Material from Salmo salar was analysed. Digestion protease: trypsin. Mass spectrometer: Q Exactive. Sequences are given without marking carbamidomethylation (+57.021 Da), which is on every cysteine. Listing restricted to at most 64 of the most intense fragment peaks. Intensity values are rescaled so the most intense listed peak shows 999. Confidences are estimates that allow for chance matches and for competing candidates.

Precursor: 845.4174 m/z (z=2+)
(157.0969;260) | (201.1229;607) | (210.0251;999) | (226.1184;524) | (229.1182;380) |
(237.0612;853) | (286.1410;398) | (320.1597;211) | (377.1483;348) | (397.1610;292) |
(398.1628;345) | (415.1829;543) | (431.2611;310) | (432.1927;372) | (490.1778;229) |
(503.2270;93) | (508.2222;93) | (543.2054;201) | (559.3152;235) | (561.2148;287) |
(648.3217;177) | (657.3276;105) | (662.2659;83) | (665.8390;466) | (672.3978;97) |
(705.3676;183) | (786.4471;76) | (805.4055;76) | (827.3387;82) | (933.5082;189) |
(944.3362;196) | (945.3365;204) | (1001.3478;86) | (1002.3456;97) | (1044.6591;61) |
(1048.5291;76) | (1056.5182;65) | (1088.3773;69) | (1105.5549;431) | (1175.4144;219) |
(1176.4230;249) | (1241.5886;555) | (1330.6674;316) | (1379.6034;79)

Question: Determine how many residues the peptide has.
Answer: 16 amino acid residues.

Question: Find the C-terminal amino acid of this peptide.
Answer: Lysine (K)

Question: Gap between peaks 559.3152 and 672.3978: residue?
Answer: Difference 113.0826, in line with leucine or isoleucine (L/I) (residue mass 113.0841).

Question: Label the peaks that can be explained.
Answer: {"431.2611": "y5", "559.3152": "y6", "672.3978": "y7", "786.4471": "y8", "933.5082": "y9", "1048.5291": "y10", "1105.5549": "y11", "1330.6674": "y13", "665.8390": "y13^2", "229.1182": "b2", "657.3276": "y13-NH3^2", "201.1229": "a2", "398.1628": "int(PQGD)"}

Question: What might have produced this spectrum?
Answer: EVMPQGDFNLQGVAGK (confidence 99%)